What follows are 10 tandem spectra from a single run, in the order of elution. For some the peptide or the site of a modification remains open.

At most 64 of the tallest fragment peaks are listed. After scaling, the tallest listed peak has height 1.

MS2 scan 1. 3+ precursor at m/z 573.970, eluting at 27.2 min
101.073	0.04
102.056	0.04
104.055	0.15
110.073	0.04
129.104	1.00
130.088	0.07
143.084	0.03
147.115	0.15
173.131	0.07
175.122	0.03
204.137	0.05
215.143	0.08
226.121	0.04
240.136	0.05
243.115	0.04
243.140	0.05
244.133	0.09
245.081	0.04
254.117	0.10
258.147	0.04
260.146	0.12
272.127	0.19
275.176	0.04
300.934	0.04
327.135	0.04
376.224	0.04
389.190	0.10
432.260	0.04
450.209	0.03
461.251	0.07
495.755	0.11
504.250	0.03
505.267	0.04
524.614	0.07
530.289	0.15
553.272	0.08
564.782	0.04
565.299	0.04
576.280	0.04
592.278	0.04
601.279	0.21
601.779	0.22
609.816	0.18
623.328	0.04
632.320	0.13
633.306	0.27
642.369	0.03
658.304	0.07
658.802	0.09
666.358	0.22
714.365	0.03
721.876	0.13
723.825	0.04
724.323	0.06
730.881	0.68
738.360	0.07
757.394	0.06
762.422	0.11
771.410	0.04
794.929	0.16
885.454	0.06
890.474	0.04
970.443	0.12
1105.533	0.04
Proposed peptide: MKEILTNNRDETQK 99%
Peak identities:
101.073	0.04 imm. Q
102.056	0.04 imm. E
104.055	0.15 imm. M
110.073	0.04 none
129.104	1.00 y1-H2O
130.088	0.07 y1-NH3
143.084	0.03 none
147.115	0.15 y1
173.131	0.07 none
175.122	0.03 none
204.137	0.05 none
215.143	0.08 none
226.121	0.04 none
240.136	0.05 none
243.115	0.04 none
243.140	0.05 none
244.133	0.09 y4-H2O++
245.081	0.04 none
254.117	0.10 none
258.147	0.04 y2-NH3
260.146	0.12 b2
272.127	0.19 none
275.176	0.04 y2
300.934	0.04 none
327.135	0.04 none
376.224	0.04 y3
389.190	0.10 b3
432.260	0.04 none
450.209	0.03 none
461.251	0.07 none
495.755	0.11 none
504.250	0.03 none
505.267	0.04 y4
524.614	0.07 none
530.289	0.15 y13+++
553.272	0.08 y9++
564.782	0.04 none
565.299	0.04 none
576.280	0.04 none
592.278	0.04 none
601.279	0.21 none
601.779	0.22 none
609.816	0.18 y10++
623.328	0.04 none
632.320	0.13 none
633.306	0.27 none
642.369	0.03 none
658.304	0.07 none
658.802	0.09 none
666.358	0.22 y11++
714.365	0.03 b12-H2O++
721.876	0.13 y12-H2O++
723.825	0.04 none
724.323	0.06 none
730.881	0.68 y12++
738.360	0.07 none
757.394	0.06 none
762.422	0.11 none
771.410	0.04 none
794.929	0.16 y13++
885.454	0.06 none
890.474	0.04 none
970.443	0.12 none
1105.533	0.04 y9

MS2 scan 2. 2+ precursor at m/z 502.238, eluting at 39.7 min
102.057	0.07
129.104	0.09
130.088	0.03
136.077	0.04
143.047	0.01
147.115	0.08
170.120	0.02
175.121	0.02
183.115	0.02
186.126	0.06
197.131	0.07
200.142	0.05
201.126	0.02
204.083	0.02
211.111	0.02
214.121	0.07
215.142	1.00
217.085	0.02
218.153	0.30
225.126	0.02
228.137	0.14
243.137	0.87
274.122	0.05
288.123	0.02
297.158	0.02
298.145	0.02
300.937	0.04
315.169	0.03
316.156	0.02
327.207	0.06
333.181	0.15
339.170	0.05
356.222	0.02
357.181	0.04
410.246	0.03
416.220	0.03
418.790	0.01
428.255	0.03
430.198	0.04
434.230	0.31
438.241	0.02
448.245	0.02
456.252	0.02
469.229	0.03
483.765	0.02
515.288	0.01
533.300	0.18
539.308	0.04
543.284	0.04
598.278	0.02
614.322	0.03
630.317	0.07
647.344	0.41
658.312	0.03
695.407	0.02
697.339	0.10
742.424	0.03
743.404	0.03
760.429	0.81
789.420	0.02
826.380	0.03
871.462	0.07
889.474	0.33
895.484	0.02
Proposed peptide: LEYEFM[Oxidation]R 70%; other 30%
Peak identities:
102.057	0.07 imm. E
129.104	0.09 none
130.088	0.03 none
136.077	0.04 imm. Y
143.047	0.01 none
147.115	0.08 none
170.120	0.02 none
175.121	0.02 y1
183.115	0.02 none
186.126	0.06 none
197.131	0.07 none
200.142	0.05 none
201.126	0.02 none
204.083	0.02 none
211.111	0.02 none
214.121	0.07 none
215.142	1.00 a2
217.085	0.02 none
218.153	0.30 none
225.126	0.02 b2-H2O
228.137	0.14 none
243.137	0.87 b2
274.122	0.05 none
288.123	0.02 none
297.158	0.02 none
298.145	0.02 none
300.937	0.04 none
315.169	0.03 none
316.156	0.02 none
327.207	0.06 none
333.181	0.15 none
339.170	0.05 none
356.222	0.02 none
357.181	0.04 none
410.246	0.03 none
416.220	0.03 none
418.790	0.01 none
428.255	0.03 none
430.198	0.04 none
434.230	0.31 none
438.241	0.02 none
448.245	0.02 none
456.252	0.02 none
469.229	0.03 y3
483.765	0.02 none
515.288	0.01 none
533.300	0.18 none
539.308	0.04 none
543.284	0.04 none
598.278	0.02 none
614.322	0.03 none
630.317	0.07 none
647.344	0.41 none
658.312	0.03 none
695.407	0.02 none
697.339	0.10 none
742.424	0.03 none
743.404	0.03 none
760.429	0.81 none
789.420	0.02 none
826.380	0.03 none
871.462	0.07 none
889.474	0.33 none
895.484	0.02 none

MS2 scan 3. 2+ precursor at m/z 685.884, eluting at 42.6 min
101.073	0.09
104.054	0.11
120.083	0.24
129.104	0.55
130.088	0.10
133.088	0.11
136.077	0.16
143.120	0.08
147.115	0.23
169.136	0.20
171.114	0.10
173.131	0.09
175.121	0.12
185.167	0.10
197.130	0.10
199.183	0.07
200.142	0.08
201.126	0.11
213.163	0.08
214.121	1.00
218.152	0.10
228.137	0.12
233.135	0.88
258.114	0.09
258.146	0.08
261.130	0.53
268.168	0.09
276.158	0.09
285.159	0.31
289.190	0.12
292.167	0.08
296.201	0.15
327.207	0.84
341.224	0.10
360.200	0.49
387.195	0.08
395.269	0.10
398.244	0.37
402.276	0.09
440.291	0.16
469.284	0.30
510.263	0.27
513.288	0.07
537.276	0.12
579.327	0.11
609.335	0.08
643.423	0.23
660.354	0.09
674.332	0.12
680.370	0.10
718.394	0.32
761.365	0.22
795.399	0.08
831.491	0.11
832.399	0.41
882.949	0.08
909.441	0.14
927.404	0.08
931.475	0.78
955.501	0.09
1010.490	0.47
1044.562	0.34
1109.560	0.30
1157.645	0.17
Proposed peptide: VNLIVASHGDFAK 99%
Peak identities:
101.073	0.09 none
104.054	0.11 none
120.083	0.24 imm. F
129.104	0.55 y1-H2O
130.088	0.10 y1-NH3
133.088	0.11 none
136.077	0.16 none
143.120	0.08 none
147.115	0.23 y1
169.136	0.20 none
171.114	0.10 none
173.131	0.09 none
175.121	0.12 none
185.167	0.10 none
197.130	0.10 none
199.183	0.07 none
200.142	0.08 y2-H2O
201.126	0.11 y2-NH3
213.163	0.08 none
214.121	1.00 b2
218.152	0.10 y2
228.137	0.12 none
233.135	0.88 none
258.114	0.09 none
258.146	0.08 internal VAS
261.130	0.53 none
268.168	0.09 none
276.158	0.09 none
285.159	0.31 none
289.190	0.12 none
292.167	0.08 none
296.201	0.15 none
327.207	0.84 b3
341.224	0.10 internal NLI
360.200	0.49 none
387.195	0.08 none
395.269	0.10 none
398.244	0.37 none
402.276	0.09 none
440.291	0.16 b4
469.284	0.30 none
510.263	0.27 none
513.288	0.07 none
537.276	0.12 y5
579.327	0.11 y11++
609.335	0.08 none
643.423	0.23 none
660.354	0.09 none
674.332	0.12 y6
680.370	0.10 none
718.394	0.32 none
761.365	0.22 y7
795.399	0.08 none
831.491	0.11 none
832.399	0.41 y8
882.949	0.08 none
909.441	0.14 none
927.404	0.08 none
931.475	0.78 y9
955.501	0.09 none
1010.490	0.47 none
1044.562	0.34 y10
1109.560	0.30 none
1157.645	0.17 y11
Another precursor seems to contribute: M[Oxidation]LVTNDAVSFEK (2+), giving b2 261.13, y2 276.16, b3 360.20, y4 510.26, y5 609.34, y6 680.37, y7 795.40, y8 909.44, y9 1010.49, y10 1109.56

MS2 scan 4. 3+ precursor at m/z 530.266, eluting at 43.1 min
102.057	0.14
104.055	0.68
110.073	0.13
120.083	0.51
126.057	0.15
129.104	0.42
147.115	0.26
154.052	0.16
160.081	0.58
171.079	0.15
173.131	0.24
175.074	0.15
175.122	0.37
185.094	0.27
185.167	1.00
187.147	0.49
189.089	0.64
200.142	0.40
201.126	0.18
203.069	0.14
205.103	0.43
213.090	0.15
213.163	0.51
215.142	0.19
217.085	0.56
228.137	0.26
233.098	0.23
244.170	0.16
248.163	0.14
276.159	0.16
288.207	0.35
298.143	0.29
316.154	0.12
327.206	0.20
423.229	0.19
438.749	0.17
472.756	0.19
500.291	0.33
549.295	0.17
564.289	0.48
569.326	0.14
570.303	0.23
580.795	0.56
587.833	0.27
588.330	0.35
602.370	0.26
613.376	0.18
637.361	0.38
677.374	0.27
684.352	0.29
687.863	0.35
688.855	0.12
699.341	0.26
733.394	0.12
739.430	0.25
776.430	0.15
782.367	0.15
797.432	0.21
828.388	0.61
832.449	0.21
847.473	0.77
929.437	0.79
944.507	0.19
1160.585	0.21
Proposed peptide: DPNDDKNIIM[Oxidation]EIR 90%
Peak identities:
102.057	0.14 imm. E
104.055	0.68 imm. M
110.073	0.13 none
120.083	0.51 none
126.057	0.15 none
129.104	0.42 none
147.115	0.26 none
154.052	0.16 none
160.081	0.58 none
171.079	0.15 none
173.131	0.24 none
175.074	0.15 none
175.122	0.37 y1
185.094	0.27 a2
185.167	1.00 none
187.147	0.49 none
189.089	0.64 none
200.142	0.40 none
201.126	0.18 none
203.069	0.14 none
205.103	0.43 none
213.090	0.15 b2
213.163	0.51 none
215.142	0.19 none
217.085	0.56 none
228.137	0.26 none
233.098	0.23 none
244.170	0.16 none
248.163	0.14 none
276.159	0.16 none
288.207	0.35 y2
298.143	0.29 none
316.154	0.12 none
327.206	0.20 none
423.229	0.19 none
438.749	0.17 none
472.756	0.19 none
500.291	0.33 y4-CH4SO
549.295	0.17 none
564.289	0.48 y4
569.326	0.14 none
570.303	0.23 none
580.795	0.56 none
587.833	0.27 none
588.330	0.35 none
602.370	0.26 none
613.376	0.18 y5-CH4SO
637.361	0.38 none
677.374	0.27 y5
684.352	0.29 none
687.863	0.35 none
688.855	0.12 y11++
699.341	0.26 none
733.394	0.12 none
739.430	0.25 none
776.430	0.15 none
782.367	0.15 none
797.432	0.21 none
828.388	0.61 none
832.449	0.21 none
847.473	0.77 none
929.437	0.79 none
944.507	0.19 none
1160.585	0.21 none
Another precursor seems to contribute: MTEEFFEK (2+), giving y1 147.12, b2 233.10, y2 276.16, y3 423.23, y4 570.30, y5 699.34, y6 828.39, y7 929.44

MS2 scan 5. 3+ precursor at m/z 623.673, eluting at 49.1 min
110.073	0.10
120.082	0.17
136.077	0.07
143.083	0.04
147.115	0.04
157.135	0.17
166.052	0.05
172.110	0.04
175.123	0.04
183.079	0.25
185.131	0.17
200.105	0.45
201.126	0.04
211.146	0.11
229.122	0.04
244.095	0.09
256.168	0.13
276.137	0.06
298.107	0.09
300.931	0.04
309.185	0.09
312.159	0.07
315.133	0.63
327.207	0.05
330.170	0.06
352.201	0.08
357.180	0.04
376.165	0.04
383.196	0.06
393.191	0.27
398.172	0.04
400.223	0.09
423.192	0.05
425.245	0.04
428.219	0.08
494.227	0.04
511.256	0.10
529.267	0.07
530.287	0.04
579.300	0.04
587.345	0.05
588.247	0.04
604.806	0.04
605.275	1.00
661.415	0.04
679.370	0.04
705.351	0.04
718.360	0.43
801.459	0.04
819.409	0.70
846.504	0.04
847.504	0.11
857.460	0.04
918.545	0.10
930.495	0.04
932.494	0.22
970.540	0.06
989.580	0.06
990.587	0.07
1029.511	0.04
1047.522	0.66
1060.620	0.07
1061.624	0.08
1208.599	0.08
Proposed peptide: TIHPLVPMTYSVHAFR 60%; other 40%
Peak identities:
110.073	0.10 imm. H
120.082	0.17 imm. F
136.077	0.07 imm. Y
143.083	0.04 none
147.115	0.04 none
157.135	0.17 none
166.052	0.05 none
172.110	0.04 none
175.123	0.04 y1
183.079	0.25 none
185.131	0.17 none
200.105	0.45 none
201.126	0.04 none
211.146	0.11 none
229.122	0.04 none
244.095	0.09 none
256.168	0.13 none
276.137	0.06 none
298.107	0.09 none
300.931	0.04 none
309.185	0.09 none
312.159	0.07 none
315.133	0.63 none
327.207	0.05 none
330.170	0.06 none
352.201	0.08 b3
357.180	0.04 none
376.165	0.04 none
383.196	0.06 none
393.191	0.27 none
398.172	0.04 none
400.223	0.09 none
423.192	0.05 none
425.245	0.04 none
428.219	0.08 none
494.227	0.04 none
511.256	0.10 none
529.267	0.07 none
530.287	0.04 y4
579.300	0.04 none
587.345	0.05 none
588.247	0.04 none
604.806	0.04 y10++
605.275	1.00 none
661.415	0.04 b6
679.370	0.04 none
705.351	0.04 none
718.360	0.43 none
801.459	0.04 none
819.409	0.70 none
846.504	0.04 none
847.504	0.11 none
857.460	0.04 none
918.545	0.10 none
930.495	0.04 none
932.494	0.22 none
970.540	0.06 none
989.580	0.06 none
990.587	0.07 none
1029.511	0.04 none
1047.522	0.66 none
1060.620	0.07 none
1061.624	0.08 none
1208.599	0.08 y10

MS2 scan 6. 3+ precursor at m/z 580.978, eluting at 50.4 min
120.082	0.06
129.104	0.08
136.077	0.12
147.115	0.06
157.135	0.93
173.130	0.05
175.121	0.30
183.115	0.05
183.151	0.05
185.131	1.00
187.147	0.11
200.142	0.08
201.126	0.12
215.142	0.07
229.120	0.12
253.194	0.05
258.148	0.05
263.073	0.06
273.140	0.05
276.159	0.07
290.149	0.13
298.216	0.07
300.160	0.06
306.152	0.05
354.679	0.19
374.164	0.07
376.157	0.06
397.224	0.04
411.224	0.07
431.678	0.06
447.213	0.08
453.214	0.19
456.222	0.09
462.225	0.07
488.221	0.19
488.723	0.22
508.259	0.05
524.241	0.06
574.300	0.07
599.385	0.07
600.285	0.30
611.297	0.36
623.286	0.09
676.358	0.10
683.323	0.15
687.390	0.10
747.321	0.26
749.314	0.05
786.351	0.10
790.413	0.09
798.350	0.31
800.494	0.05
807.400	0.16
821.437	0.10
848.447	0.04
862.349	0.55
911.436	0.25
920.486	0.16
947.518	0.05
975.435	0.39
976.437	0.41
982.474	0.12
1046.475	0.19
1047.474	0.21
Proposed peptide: GRPADNPLIMTIADEK 90%
Peak identities:
120.082	0.06 none
129.104	0.08 y1-H2O
136.077	0.12 none
147.115	0.06 y1
157.135	0.93 none
173.130	0.05 none
175.121	0.30 none
183.115	0.05 none
183.151	0.05 none
185.131	1.00 none
187.147	0.11 none
200.142	0.08 none
201.126	0.12 none
215.142	0.07 none
229.120	0.12 none
253.194	0.05 none
258.148	0.05 y2-H2O
263.073	0.06 none
273.140	0.05 none
276.159	0.07 y2
290.149	0.13 none
298.216	0.07 none
300.160	0.06 none
306.152	0.05 b6++
354.679	0.19 b7++
374.164	0.07 y3-NH3
376.157	0.06 none
397.224	0.04 none
411.224	0.07 b8++
431.678	0.06 none
447.213	0.08 none
453.214	0.19 none
456.222	0.09 none
462.225	0.07 y4
488.221	0.19 none
488.723	0.22 none
508.259	0.05 none
524.241	0.06 none
574.300	0.07 none
599.385	0.07 none
600.285	0.30 none
611.297	0.36 b6
623.286	0.09 none
676.358	0.10 y6
683.323	0.15 none
687.390	0.10 none
747.321	0.26 none
749.314	0.05 none
786.351	0.10 none
790.413	0.09 none
798.350	0.31 none
800.494	0.05 none
807.400	0.16 y7
821.437	0.10 b8
848.447	0.04 none
862.349	0.55 none
911.436	0.25 none
920.486	0.16 y8
947.518	0.05 none
975.435	0.39 none
976.437	0.41 none
982.474	0.12 none
1046.475	0.19 none
1047.474	0.21 none
Another precursor seems to contribute: LALDM[Oxidation]FYDR (2+), giving y1 175.12, b2 185.13, y2 290.15, b3 298.22, y3 453.21, y4 600.29, y5 747.32, y6 862.35, y7 975.44, y8 1046.48

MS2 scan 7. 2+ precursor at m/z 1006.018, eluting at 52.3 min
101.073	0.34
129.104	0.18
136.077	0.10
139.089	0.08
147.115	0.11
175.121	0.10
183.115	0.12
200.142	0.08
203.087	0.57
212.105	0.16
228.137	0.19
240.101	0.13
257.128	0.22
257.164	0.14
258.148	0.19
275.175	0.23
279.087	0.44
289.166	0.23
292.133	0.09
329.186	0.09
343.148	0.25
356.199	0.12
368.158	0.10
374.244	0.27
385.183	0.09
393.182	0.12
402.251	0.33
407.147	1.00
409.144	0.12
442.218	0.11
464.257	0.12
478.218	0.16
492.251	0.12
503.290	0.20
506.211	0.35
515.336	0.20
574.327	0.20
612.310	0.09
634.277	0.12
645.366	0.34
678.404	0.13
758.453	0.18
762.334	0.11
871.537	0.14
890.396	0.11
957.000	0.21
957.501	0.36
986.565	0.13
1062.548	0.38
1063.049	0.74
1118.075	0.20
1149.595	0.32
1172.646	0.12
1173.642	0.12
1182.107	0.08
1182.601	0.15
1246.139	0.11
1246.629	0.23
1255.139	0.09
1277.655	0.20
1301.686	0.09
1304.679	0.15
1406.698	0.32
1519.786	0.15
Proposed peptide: VTAGYIEQGNNWYIINR 99%
Peak identities:
101.073	0.34 imm. Q
129.104	0.18 none
136.077	0.10 imm. Y
139.089	0.08 none
147.115	0.11 none
175.121	0.10 y1
183.115	0.12 b2-H2O
200.142	0.08 none
203.087	0.57 none
212.105	0.16 none
228.137	0.19 none
240.101	0.13 none
257.128	0.22 none
257.164	0.14 none
258.148	0.19 none
275.175	0.23 none
279.087	0.44 none
289.166	0.23 y2
292.133	0.09 none
329.186	0.09 b4
343.148	0.25 none
356.199	0.12 none
368.158	0.10 none
374.244	0.27 none
385.183	0.09 none
393.182	0.12 none
402.251	0.33 y3
407.147	1.00 none
409.144	0.12 none
442.218	0.11 none
464.257	0.12 a5
478.218	0.16 none
492.251	0.12 b5
503.290	0.20 none
506.211	0.35 none
515.336	0.20 y4
574.327	0.20 none
612.310	0.09 none
634.277	0.12 none
645.366	0.34 none
678.404	0.13 y5
758.453	0.18 none
762.334	0.11 none
871.537	0.14 none
890.396	0.11 none
957.000	0.21 none
957.501	0.36 none
986.565	0.13 none
1062.548	0.38 none
1063.049	0.74 none
1118.075	0.20 none
1149.595	0.32 y9
1172.646	0.12 none
1173.642	0.12 none
1182.107	0.08 none
1182.601	0.15 none
1246.139	0.11 none
1246.629	0.23 none
1255.139	0.09 none
1277.655	0.20 y10
1301.686	0.09 none
1304.679	0.15 none
1406.698	0.32 y11
1519.786	0.15 y12

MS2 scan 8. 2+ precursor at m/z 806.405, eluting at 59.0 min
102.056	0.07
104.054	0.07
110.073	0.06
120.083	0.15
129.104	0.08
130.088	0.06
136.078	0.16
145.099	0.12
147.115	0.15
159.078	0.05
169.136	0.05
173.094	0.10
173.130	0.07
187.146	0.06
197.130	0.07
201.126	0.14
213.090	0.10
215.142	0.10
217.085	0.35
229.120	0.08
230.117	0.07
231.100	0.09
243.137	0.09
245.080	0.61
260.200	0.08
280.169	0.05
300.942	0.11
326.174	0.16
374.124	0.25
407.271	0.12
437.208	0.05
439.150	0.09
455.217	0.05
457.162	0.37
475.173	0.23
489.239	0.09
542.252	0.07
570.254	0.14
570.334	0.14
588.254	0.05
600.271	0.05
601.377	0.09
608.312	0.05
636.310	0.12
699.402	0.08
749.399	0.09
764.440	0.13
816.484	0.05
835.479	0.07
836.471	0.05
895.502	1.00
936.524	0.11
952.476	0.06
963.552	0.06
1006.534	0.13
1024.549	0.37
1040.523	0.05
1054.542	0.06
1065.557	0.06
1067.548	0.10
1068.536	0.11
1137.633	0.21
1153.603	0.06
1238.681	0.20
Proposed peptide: DEETLEPVEYFIK 99%
Peak identities:
102.056	0.07 imm. E
104.054	0.07 none
110.073	0.06 none
120.083	0.15 imm. F
129.104	0.08 y1-H2O
130.088	0.06 y1-NH3
136.078	0.16 imm. Y
145.099	0.12 none
147.115	0.15 y1
159.078	0.05 none
169.136	0.05 internal PV-CO
173.094	0.10 none
173.130	0.07 none
187.146	0.06 internal TL-CO
197.130	0.07 internal PV
201.126	0.14 internal VE-CO
213.090	0.10 internal ET-H2O
215.142	0.10 internal TL
217.085	0.35 a2
229.120	0.08 internal VE
230.117	0.07 none
231.100	0.09 internal ET
243.137	0.09 internal LE
245.080	0.61 b2
260.200	0.08 y2
280.169	0.05 none
300.942	0.11 none
326.174	0.16 internal EPV
374.124	0.25 b3
407.271	0.12 y3
437.208	0.05 none
439.150	0.09 none
455.217	0.05 internal EPVE
457.162	0.37 b4-H2O
475.173	0.23 b4
489.239	0.09 internal PVEY
542.252	0.07 none
570.254	0.14 none
570.334	0.14 y4
588.254	0.05 b5
600.271	0.05 none
601.377	0.09 none
608.312	0.05 none
636.310	0.12 internal PVEYF
699.402	0.08 none
749.399	0.09 internal PVEYFI
764.440	0.13 none
816.484	0.05 none
835.479	0.07 none
836.471	0.05 none
895.502	1.00 y7
936.524	0.11 none
952.476	0.06 none
963.552	0.06 none
1006.534	0.13 y8-H2O
1024.549	0.37 y8
1040.523	0.05 none
1054.542	0.06 none
1065.557	0.06 none
1067.548	0.10 none
1068.536	0.11 none
1137.633	0.21 y9
1153.603	0.06 none
1238.681	0.20 y10

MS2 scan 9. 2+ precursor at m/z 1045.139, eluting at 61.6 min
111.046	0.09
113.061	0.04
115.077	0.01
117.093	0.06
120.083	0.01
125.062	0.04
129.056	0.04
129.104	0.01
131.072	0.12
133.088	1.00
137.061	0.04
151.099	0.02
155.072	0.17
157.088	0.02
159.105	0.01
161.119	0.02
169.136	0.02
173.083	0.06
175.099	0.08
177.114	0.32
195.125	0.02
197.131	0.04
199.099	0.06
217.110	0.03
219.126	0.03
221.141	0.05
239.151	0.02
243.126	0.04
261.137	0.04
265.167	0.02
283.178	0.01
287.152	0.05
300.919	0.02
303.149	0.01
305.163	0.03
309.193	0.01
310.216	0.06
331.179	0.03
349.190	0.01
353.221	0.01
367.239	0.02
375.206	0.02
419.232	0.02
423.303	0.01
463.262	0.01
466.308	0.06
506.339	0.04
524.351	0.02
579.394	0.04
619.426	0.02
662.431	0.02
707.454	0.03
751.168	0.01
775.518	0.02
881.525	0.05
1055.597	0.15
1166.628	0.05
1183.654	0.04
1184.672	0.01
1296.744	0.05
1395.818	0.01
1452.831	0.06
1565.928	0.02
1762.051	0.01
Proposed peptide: LTIPVIGVIQPGAQAAQLATK 90%
Peak identities:
111.046	0.09 none
113.061	0.04 none
115.077	0.01 none
117.093	0.06 none
120.083	0.01 none
125.062	0.04 none
129.056	0.04 none
129.104	0.01 y1-H2O
131.072	0.12 none
133.088	1.00 none
137.061	0.04 none
151.099	0.02 none
155.072	0.17 none
157.088	0.02 none
159.105	0.01 none
161.119	0.02 none
169.136	0.02 none
173.083	0.06 none
175.099	0.08 none
177.114	0.32 none
195.125	0.02 none
197.131	0.04 b2-H2O
199.099	0.06 none
217.110	0.03 none
219.126	0.03 none
221.141	0.05 none
239.151	0.02 none
243.126	0.04 none
261.137	0.04 none
265.167	0.02 none
283.178	0.01 none
287.152	0.05 none
300.919	0.02 none
303.149	0.01 none
305.163	0.03 none
309.193	0.01 none
310.216	0.06 b3-H2O
331.179	0.03 none
349.190	0.01 none
353.221	0.01 none
367.239	0.02 none
375.206	0.02 none
419.232	0.02 none
423.303	0.01 none
463.262	0.01 none
466.308	0.06 none
506.339	0.04 b5-H2O
524.351	0.02 b5
579.394	0.04 none
619.426	0.02 b6-H2O
662.431	0.02 none
707.454	0.03 none
751.168	0.01 none
775.518	0.02 b8-H2O
881.525	0.05 y18++
1055.597	0.15 y11
1166.628	0.05 y12-NH3
1183.654	0.04 y12
1184.672	0.01 none
1296.744	0.05 y13
1395.818	0.01 y14
1452.831	0.06 y15
1565.928	0.02 y16
1762.051	0.01 y18

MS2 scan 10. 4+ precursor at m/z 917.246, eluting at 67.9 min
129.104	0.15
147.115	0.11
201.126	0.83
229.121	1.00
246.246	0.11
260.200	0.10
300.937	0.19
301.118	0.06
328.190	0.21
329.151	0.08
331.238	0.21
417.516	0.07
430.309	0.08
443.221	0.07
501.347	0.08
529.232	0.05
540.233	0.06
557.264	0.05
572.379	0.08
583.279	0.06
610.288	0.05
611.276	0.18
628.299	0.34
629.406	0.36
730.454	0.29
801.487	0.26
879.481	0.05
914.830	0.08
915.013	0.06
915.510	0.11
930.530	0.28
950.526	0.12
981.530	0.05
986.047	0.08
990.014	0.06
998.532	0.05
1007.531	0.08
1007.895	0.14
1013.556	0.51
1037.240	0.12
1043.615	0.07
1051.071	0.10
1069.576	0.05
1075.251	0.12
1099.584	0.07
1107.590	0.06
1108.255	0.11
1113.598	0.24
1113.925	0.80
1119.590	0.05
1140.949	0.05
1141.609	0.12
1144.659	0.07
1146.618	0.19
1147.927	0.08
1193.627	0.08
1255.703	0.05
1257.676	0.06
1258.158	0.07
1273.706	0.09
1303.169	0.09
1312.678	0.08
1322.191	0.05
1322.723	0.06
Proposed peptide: DLVDNAPSIVKEGLDEAAANELKETLEATGAAVALK 99%
Peak identities:
129.104	0.15 y1-H2O
147.115	0.11 y1
201.126	0.83 a2
229.121	1.00 b2
246.246	0.11 none
260.200	0.10 y2
300.937	0.19 none
301.118	0.06 internal DNA
328.190	0.21 b3
329.151	0.08 internal VDN
331.238	0.21 y3
417.516	0.07 none
430.309	0.08 y4
443.221	0.07 b4
501.347	0.08 y5
529.232	0.05 none
540.233	0.06 b5-NH3
557.264	0.05 b5
572.379	0.08 y6
583.279	0.06 none
610.288	0.05 b6-H2O
611.276	0.18 b6-NH3
628.299	0.34 b6
629.406	0.36 y7
730.454	0.29 y8
801.487	0.26 y9
879.481	0.05 y17++
914.830	0.08 none
915.013	0.06 y18++
915.510	0.11 y18++ iso1
930.530	0.28 y10
950.526	0.12 y19++
981.530	0.05 none
986.047	0.08 y20++
990.014	0.06 none
998.532	0.05 none
1007.531	0.08 b10-NH3
1007.895	0.14 none
1013.556	0.51 y30+++
1037.240	0.12 y31+++
1043.615	0.07 y11
1051.071	0.10 none
1069.576	0.05 none
1075.251	0.12 y32+++
1099.584	0.07 y22-NH3++
1107.590	0.06 none
1108.255	0.11 none
1113.598	0.24 y33+++
1113.925	0.80 y33+++ iso1
1119.590	0.05 none
1140.949	0.05 none
1141.609	0.12 none
1144.659	0.07 y12
1146.618	0.19 y34+++
1147.927	0.08 none
1193.627	0.08 none
1255.703	0.05 y13-H2O
1257.676	0.06 y25++
1258.158	0.07 none
1273.706	0.09 y13
1303.169	0.09 b25-H2O++
1312.678	0.08 none
1322.191	0.05 none
1322.723	0.06 none

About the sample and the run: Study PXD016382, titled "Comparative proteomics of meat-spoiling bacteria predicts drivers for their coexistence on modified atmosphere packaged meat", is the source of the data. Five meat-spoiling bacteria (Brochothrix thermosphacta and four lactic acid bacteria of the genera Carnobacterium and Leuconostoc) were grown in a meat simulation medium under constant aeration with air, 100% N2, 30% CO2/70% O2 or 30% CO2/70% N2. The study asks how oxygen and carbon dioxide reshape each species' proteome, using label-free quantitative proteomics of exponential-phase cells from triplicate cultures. The sample: material: bacterial cells; medium: meat simulation medium; time: exponential growth phase. The digest was prepared with trypsin. The spectra come from Q Exactive HF-X, and fragmentation was by HCD.